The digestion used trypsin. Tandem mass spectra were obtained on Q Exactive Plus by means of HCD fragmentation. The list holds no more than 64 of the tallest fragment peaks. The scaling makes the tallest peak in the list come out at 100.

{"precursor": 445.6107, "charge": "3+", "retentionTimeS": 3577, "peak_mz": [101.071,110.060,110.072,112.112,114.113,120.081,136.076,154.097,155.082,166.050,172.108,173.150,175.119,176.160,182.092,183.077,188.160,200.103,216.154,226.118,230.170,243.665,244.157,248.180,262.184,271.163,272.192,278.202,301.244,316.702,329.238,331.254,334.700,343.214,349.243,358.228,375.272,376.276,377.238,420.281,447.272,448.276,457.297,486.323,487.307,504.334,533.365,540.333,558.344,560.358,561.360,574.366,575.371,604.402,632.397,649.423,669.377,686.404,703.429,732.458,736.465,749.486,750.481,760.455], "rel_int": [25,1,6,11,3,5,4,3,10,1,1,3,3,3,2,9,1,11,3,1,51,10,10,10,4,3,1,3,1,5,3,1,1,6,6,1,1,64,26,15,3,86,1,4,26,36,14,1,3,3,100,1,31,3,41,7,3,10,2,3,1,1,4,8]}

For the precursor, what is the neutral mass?
That works out to 1333.810 Da: (m/z − 1.00728) × 3.

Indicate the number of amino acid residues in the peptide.
It has 8 residues.

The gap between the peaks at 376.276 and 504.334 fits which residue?
A residue mass of 128.059, that of glutamine (Q), matches the observed gap of 128.058.

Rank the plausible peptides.
#1 [TMT6plex]-FALAQAQK[TMT6plex] - 99%

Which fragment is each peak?
imm. Q 101.071; imm. F 120.081; int(AQ-CO) 172.108; int(AQ) 200.103; whole tag 230.170; y2-NH3++ 244.157; a1 349.243; y1 376.276; b1 377.238; a2 420.281; b2 448.276; y2-H2O 486.323; y2-NH3 487.307; y2 504.334; a3 533.365; y3-NH3 558.344; b3 561.360; y3 575.371; a4 604.402; b4 632.397; y4-NH3 686.404; y4 703.429; a5 732.458; b5 760.455